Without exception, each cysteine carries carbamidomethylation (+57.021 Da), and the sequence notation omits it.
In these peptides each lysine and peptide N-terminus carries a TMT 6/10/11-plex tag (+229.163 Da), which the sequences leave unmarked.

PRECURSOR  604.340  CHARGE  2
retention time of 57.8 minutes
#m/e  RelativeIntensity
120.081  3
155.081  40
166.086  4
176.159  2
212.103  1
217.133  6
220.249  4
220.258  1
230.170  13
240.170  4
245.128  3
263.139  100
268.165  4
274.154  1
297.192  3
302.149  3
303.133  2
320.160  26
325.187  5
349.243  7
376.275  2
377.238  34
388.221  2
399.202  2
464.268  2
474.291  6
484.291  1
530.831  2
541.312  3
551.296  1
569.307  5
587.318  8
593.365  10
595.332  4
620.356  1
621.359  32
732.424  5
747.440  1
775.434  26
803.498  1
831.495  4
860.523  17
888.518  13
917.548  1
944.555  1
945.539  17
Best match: FPFPGLGPF, confident
Modified residues: only the fixed ones | Chemical formula: C60[13C]4H87N10[15N]O12 | Calculated monoisotopic mass: 1206.6640 Da | Intensity explained: 88% | Observed mass: 1206.665 Da | Stretches of unproven order: P4-G5
Ion assignments:
120.081	imm(F)
155.081	int. PG
166.086	y(1)
230.170	intact tag
245.128	y(2)-H2O
263.139	y(2)
268.165	int. PGL
302.149	y(3)-H2O
320.160	y(3)
325.187	int. PGLG
349.243	a(1)
377.238	b(1)
399.202	int. PFPG
474.291	b(2)
569.307	int. PFPGLG
587.318	y(6)
593.365	a(3)
595.332	prec-H2O^2+
621.359	b(3)
747.440	a(5)
775.434	b(5)
860.523	a(6)
888.518	b(6)
917.548	a(7)
945.539	b(7)

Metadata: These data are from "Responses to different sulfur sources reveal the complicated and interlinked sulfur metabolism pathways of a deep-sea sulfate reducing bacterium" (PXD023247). Taxonomy: Oceanidesulfovibrio marinus. Recorded for this sample: run type: fraction series; strain: CS1; material: cells. Proteins were subjected to digestion with trypsin. Recorded with HCD fragmentation (instrument: Q Exactive Plus).